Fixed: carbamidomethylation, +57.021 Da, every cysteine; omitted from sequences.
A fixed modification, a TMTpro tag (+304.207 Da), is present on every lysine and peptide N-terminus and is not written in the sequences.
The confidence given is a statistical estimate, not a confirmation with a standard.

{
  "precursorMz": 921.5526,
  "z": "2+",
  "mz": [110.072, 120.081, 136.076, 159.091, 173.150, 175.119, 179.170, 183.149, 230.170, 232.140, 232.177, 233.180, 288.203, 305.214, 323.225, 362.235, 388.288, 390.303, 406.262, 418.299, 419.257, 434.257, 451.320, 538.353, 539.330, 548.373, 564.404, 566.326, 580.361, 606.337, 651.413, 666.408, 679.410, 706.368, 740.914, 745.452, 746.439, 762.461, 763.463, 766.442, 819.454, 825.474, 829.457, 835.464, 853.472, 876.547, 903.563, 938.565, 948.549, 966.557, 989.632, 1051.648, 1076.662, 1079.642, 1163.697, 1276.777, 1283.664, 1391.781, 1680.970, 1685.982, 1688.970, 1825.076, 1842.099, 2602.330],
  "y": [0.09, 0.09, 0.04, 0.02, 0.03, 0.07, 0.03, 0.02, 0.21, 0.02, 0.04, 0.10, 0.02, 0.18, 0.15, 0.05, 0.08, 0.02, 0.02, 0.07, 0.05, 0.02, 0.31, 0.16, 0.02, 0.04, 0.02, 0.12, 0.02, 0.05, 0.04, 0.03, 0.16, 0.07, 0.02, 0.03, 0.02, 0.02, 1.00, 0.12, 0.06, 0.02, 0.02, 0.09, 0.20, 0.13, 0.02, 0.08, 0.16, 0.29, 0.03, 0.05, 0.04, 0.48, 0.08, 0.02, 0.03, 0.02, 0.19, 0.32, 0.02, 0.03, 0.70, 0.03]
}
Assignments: imm F (120.081); whole tag (305.214); b1 (362.235); b2 (419.257); y1 (451.320); y2 (538.353); b3 (566.326); a4 (651.413); y3 (666.408); b4 (679.410); y4-18 (745.452); y4-17 (746.439); y4 (763.463); b5 (766.442); a6 (825.474); b6-18 (835.464); b6 (853.472); y5 (876.547); a7 (938.565); b7-18 (948.549); b7 (966.557); y6 (989.632); a8 (1051.648); y7 (1076.662); b8 (1079.642); y8 (1163.697); y9 (1276.777); b11 (1391.781); parent (1842.099)
Top candidate: GGFLSSLLPQSK
How sure: almost certain
Close rivals: none in contention
PTMs: only the fixed ones
Share of listed intensity explained: 70%
Backbone bonds with an ion: 11 of 11
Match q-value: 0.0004
From protein: WD repeat-containing protein 91 (LOC103051897, A0A9F2WBP4)
Position in protein: 262-273
Species: Python bivittatus
Order not fixed by the main ion series: none

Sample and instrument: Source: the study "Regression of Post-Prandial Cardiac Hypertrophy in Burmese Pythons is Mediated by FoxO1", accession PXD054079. Sample source (organism): Python bivittatus. Sample details: material: heart ventricle tissue; mixed: pooled feeding timepoints (TMT multiplex). Digestion enzyme: trypsin. Measured on Q Exactive HF-X. Where isotope peaks gave a fragment's charge, it was converted to its singly charged m/z.